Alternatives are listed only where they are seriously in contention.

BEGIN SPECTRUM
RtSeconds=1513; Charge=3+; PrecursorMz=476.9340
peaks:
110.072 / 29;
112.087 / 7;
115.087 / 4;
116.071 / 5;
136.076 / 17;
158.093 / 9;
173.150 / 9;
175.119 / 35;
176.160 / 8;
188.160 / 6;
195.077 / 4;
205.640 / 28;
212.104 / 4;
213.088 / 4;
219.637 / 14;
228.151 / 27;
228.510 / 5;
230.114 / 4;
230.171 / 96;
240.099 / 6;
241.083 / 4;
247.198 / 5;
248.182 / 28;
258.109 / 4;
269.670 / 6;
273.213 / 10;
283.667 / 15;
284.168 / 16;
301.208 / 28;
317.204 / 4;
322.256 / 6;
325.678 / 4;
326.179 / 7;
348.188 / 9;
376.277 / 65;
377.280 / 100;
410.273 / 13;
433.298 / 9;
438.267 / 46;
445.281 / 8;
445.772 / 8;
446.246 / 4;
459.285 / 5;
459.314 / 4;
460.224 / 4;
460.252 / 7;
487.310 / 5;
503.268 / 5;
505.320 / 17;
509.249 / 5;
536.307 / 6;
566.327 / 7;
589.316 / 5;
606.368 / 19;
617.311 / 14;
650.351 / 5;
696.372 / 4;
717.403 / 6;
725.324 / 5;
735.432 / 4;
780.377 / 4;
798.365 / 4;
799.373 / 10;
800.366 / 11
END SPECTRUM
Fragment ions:
| m/z | ion |
|---|---|
| 376.277 | y1 +K(tmt) |
| 505.320 | y2 +E |
| 606.368 | y3 +T |
| 301.208 | b1 +(tmt)-A |
| 438.267 | b2 +H |
| 219.637 | b2²⁺ |
| 566.327 | b3 +Q |
| 283.667 | b3²⁺ |
| 348.188 | b4²⁺ +E |
| 487.310 | y2-H2O |
| 717.403 | y4-NH3 |
| 273.213 | a1 |
| 410.273 | a2 |
| 110.072 | immonium H |
| 230.171 | intact tag |
Sequence: (tmt)-AHQEQTEK(tmt)
Match confidence: 0.99
Modifications: a TMT 6/10/11-plex tag on the N-terminus and a TMT 6/10/11-plex tag on K8
Chemical formula: C55[13C]8H103N15[15N]2O20
Calculated mass: 1427.7774 Da
Share of listed intensity explained: 43%
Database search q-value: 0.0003
Protein match: Mitochondrial import receptor subunit TOM5 (TOM5, P80967)
Residues: 16-23

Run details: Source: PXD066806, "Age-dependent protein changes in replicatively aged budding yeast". The specimen is from Saccharomyces cerevisiae. Sample conditions: strain: BY4743 (diploid); material: isolated nuclei. Enzyme: trypsin. These spectra were measured on Q Exactive.